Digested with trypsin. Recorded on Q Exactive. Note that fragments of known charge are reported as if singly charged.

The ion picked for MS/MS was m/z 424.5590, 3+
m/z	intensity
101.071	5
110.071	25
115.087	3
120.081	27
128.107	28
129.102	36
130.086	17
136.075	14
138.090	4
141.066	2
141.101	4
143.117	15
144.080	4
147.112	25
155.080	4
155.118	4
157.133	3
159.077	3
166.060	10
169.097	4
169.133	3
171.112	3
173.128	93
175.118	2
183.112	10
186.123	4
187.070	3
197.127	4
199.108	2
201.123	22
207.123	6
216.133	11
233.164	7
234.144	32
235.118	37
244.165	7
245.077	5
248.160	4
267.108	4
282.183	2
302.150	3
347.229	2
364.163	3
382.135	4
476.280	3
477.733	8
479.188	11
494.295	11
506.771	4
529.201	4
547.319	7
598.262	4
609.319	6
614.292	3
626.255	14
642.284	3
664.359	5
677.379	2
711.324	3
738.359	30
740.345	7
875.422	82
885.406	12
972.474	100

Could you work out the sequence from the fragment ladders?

Precursor at m/z 424.5590 and 3+, hence neutral mass 1270.655 Da.

y series from the C-terminal end, starting value H2O + H+ (19.018):
y1 147.112: +128.094 = K
y2 234.144: +87.032 = S
y3 347.229: +113.085 = L/I
y4 494.295: +147.066 = F
y5 609.319: +115.024 = D
y6 738.359: +129.040 = E
y7 875.422: +137.063 = H
y8 972.474: +97.052 = P
Going from the last y ion to the whole peptide (MH+): 299.19 = a gap that this step does not resolve

Together the steps give [299.19]PHEDFLSK, with each open stretch written as its mass. L is written for L/I.

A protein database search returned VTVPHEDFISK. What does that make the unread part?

Gap 299.19 -> VTV (299.185)
Total: 1270.656 Da calculated, 1270.655 Da from the precursor.

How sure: almost certain, 99%
Identified fragments: y8 972.474, a2 173.128, y7 875.422, int. PH 235.118, y1-H2O 129.102, y2 234.144, y6 738.359, imm(F) 120.081, y1 147.112, imm(H) 110.071, b2 201.123, y1-NH3 130.086, int. PHEDF 626.255, y4 494.295, y2-H2O 216.133, int. PHED 479.188, b2-H2O 183.112, y8-H2O 2+ 477.733, y5 609.319, int. PH-CO 207.123, int. ED 245.077, int. VP 197.127, int. HE 267.108, int. HED 382.135, int. HEDF 529.201, int. VP-CO 169.133, int. PHE 364.163, y4-H2O 476.280, b3-H2O 282.183, y3 347.229